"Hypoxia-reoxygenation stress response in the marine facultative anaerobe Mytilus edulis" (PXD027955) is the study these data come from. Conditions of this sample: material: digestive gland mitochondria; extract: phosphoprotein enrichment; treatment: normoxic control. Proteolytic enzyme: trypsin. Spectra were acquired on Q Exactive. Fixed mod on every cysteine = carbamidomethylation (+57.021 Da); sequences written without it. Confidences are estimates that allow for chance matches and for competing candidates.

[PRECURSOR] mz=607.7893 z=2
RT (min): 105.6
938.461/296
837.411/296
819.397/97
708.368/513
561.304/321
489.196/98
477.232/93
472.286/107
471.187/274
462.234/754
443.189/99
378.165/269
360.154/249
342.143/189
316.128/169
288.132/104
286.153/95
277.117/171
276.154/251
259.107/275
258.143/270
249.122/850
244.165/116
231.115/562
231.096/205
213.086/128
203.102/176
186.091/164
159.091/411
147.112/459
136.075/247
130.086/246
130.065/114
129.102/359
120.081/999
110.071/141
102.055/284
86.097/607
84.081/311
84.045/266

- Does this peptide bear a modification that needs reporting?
  Modifications to report: none.

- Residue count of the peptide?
  Residues: 9.

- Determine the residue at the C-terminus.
  K = lysine.

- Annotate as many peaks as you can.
  147.112 = y(1) +K | 276.154 = y(2) +E | 462.234 = y(3) +W | 561.304 = y(4) +V | 708.368 = y(5) +F | 837.411 = y(6) +E | 938.461 = y(7) +T | 277.117 = b(2) +EF | 378.165 = b(3) +T | 129.102 = y(1)-H2O | 130.086 = y(1)-NH3 | 258.143 = y(2)-H2O | 819.397 = y(6)-H2O | 259.107 = b(2)-H2O | 360.154 = b(3)-H2O | 489.196 = b(4)-H2O | 102.055 = a(1) | 249.122 = a(2) | 203.102 = TE-CO internal | 213.086 = TE-H2O internal | 231.096 = TE internal | 286.153 = VW internal | 288.132 = WE-CO internal | 316.128 = WE internal | 477.232 = TEFV internal | 84.045 = imm(E-H2O) | 84.081 = imm(K-NH3) | 120.081 = imm(F) | 159.091 = imm(W)

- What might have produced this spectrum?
  - EFTEFVWEK | high